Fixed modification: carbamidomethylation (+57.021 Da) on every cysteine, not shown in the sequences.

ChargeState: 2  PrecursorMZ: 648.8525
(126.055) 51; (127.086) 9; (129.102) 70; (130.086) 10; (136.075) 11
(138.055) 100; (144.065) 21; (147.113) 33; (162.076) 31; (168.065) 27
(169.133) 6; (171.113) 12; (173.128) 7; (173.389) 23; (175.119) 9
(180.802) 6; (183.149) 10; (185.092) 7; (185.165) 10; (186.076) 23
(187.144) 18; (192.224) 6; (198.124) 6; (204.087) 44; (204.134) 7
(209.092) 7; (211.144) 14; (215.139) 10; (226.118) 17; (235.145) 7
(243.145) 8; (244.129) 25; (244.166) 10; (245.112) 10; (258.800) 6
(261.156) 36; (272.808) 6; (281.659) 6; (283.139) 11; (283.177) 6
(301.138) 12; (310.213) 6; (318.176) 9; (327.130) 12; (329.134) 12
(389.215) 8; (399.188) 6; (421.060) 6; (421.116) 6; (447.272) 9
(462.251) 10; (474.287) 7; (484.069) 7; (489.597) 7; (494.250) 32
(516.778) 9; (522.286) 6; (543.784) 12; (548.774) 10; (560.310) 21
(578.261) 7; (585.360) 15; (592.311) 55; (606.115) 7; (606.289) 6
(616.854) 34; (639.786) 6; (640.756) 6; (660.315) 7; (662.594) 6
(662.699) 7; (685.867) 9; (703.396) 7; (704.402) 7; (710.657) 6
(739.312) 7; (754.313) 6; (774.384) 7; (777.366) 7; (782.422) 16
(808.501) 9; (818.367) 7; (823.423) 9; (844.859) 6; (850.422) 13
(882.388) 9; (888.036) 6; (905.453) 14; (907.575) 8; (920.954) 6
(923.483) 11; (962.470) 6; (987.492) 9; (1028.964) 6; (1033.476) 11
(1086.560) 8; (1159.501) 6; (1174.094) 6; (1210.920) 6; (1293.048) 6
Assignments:
* 129.102 = y1-18
* 130.086 = y1-17
* 147.113 = y1
* 183.149 = a2
* 211.144 = b2
* 243.145 = y2-18
* 244.129 = y2-17
* 261.156 = y2
* 310.213 = b3
* 447.272 = b4
* 462.251 = y8-64^2+
* 494.250 = y8^2+
* 543.784 = y9^2+
* 560.310 = y10-64^2+
* 592.311 = y10^2+
* 616.854 = prec-64^2+
* 703.396 = y6
* 905.453 = b8-18
* 987.492 = y8
* 1086.560 = y9
Proposed peptides:
* IPVHM(+15.99)VETINK (99%)
Modifications: oxidation on M5; Error: -0.2 ppm; Matched intensity: 32%; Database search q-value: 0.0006; Order not shown by the fragments: V6-I9

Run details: Sample details: organism: human gut microbiota; material: fecal microbes (stool). Proteins were cut into peptides with trypsin. MS/MS on Orbitrap Fusion, fragmentation by HCD.